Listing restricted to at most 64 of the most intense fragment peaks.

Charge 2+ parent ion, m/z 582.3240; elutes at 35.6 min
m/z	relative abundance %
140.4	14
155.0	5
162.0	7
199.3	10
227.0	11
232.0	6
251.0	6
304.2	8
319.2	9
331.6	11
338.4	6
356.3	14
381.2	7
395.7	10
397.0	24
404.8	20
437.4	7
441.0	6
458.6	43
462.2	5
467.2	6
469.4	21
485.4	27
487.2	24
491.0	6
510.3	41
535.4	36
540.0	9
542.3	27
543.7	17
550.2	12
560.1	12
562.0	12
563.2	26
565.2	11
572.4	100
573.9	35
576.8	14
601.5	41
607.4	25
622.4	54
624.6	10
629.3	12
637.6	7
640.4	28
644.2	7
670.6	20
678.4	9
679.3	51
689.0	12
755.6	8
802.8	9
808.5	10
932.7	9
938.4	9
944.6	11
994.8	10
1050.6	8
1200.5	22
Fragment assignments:
mz,ion
232.0,y2+
542.3,y6+
808.5,y8+
404.8,y8++
469.4,y9++
1050.6,y10+
227.0,b2+
356.3,b3+
622.4,b5+
932.7,b9+
338.4,b3-H2O+
467.2,b4-H2O+
199.3,a2+
485.4,b4+ or y5+
679.3,y7+ or b6+
Best hit: IIEEHGPGVGR
Match confidence: 99%
Chemical formula: C50H82N16O16
Calculated monoisotopic mass: 1162.6095 Da
Precursor error: +20.6 ppm
Cleavages seen: 5 of 10
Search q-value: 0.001
Protein's organism: Desulfonema limicola
Residues the ladder does not order: E4-H5, G6-V9, G10-R11

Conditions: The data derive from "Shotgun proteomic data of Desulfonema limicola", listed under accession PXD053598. Organism(s): Desulfonema limicola str. Jadebusen. Experimental condition: strain: Jadebusen; material: cells; extract: whole-cell urea/thiourea lysate, tryptic in-solution digest (shotgun). For digestion, trypsin was used. The spectra were recorded on Bruker Daltonics amaZon series. Expect fragment mass errors of up to 0.5 m/z.